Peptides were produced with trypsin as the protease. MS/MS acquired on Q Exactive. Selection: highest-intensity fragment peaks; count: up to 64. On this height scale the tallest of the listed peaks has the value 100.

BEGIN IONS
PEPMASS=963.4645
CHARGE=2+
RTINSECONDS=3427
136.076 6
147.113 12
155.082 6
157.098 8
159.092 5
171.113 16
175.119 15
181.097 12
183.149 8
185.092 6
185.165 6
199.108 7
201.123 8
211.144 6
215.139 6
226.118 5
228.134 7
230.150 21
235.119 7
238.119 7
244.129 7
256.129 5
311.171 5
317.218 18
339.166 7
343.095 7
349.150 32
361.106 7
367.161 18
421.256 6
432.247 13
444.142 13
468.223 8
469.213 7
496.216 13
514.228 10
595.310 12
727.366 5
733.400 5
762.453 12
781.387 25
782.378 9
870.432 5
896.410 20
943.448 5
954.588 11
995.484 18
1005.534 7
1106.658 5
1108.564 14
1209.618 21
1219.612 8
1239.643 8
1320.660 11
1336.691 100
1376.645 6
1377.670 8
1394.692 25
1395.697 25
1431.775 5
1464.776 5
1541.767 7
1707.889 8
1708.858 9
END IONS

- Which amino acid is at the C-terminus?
  That is lysine (K).

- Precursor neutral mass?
  It comes to 1924.914 Da, via (m/z − 1.00728) × 2.

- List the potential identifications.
  EGPTFGQTIVDWYDGLK
Probability: 99%

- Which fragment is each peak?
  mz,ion
147.113,y1
317.218,y3
432.247,y4
595.310,y5
781.387,y6
896.410,y7
995.484,y8
1108.564,y9
1209.618,y10
1394.692,y12
1541.767,y13
870.432,y15 2+
1320.660,y11-NH3
1377.670,y12-NH3
367.161,b4-H2O
514.228,b5-H2O
256.129,a3
136.076,Y immonium
159.092,W immonium
1395.697,y12 isotope

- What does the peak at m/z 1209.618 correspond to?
  Identity of m/z 1209.618: y10 - the last 10 residues (TIVDWYDGLK), charge 1+.

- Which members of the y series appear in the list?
  y1, y3, y4, y5, y6, y7, y8, y9, y10, y12, y13 and y15.